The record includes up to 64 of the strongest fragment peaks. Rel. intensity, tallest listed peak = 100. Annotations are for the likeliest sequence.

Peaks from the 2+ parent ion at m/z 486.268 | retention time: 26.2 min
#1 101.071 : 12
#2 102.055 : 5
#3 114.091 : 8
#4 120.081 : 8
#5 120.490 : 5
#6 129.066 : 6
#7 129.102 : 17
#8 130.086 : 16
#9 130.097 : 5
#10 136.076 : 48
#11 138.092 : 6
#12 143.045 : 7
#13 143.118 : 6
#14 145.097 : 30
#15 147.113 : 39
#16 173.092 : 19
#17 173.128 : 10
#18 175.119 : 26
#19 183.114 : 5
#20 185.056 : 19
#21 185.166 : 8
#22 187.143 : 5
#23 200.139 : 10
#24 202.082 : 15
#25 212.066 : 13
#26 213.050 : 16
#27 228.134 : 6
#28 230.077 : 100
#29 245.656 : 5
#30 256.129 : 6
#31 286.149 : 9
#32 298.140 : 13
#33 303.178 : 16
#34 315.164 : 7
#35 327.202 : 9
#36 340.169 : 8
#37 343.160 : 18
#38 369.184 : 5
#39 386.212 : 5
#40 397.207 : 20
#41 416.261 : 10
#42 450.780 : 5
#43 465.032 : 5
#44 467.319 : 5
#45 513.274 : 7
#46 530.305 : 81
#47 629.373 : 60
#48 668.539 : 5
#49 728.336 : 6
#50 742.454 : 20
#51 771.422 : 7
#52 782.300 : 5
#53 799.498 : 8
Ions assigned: [(101.07, "imm(Q)"), (175.12, "y_1"), (200.14, "NL-28 internal"), (202.08, "a_2"), (212.07, "b_2-18"), (213.05, "b_2-17"), (228.13, "NL internal"), (230.08, "b_2"), (286.15, "y_2-17"), (303.18, "y_2"), (315.16, "a_3"), (327.20, "NLV internal"), (343.16, "b_3"), (416.26, "y_3"), (513.27, "y_4-17"), (530.31, "y_4"), (629.37, "y_5"), (742.45, "y_6")]
Proposed sequence: DNLVNLQR [99%]
PTMs: none | Calculated monoisotopic mass: 970.5196 Da | Intensity explained: 53% | Backbone bonds with an ion: 6 of 7 | Observed mass: 970.521 Da | Order not shown by the fragments: D1-N2

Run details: The proteins underwent trypsin digestion. Instrument: Q Exactive HF, HCD.